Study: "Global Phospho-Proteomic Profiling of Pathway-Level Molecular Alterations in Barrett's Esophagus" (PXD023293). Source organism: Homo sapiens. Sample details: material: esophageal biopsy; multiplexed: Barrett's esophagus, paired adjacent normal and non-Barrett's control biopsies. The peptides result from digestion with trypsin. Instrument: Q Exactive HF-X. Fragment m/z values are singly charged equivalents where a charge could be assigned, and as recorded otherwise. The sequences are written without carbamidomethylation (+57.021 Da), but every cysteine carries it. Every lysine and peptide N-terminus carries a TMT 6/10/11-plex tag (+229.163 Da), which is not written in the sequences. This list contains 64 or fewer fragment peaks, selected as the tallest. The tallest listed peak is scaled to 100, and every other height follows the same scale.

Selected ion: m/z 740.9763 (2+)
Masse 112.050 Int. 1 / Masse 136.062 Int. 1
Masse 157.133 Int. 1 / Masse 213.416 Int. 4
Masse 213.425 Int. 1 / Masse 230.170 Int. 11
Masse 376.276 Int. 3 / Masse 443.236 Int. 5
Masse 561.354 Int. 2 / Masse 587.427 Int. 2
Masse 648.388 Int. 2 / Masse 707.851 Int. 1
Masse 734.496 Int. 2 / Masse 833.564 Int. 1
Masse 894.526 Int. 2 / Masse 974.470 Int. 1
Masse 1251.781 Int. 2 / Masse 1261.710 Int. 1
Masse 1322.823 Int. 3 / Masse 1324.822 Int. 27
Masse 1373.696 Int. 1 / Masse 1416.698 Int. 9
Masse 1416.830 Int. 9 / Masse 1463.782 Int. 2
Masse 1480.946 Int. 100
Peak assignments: 230.170 -> cleaved tag, 376.276 -> y_1, 561.354 -> y_3, 587.427 -> b_1, 648.388 -> y_4, 734.496 -> b_2, 833.564 -> b_3, 894.526 -> y_6, 1480.946 -> p
Ranked matches:
* KFVSGQK | 90%
Modifications: only the fixed ones; Intensity explained: 64%; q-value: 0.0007; Protein match: Cytochrome b-c1 complex subunit 2, mitochondrial (UQCRC2, P22695); Taxon: Homo sapiens; Measured neutral mass: 1479.938 Da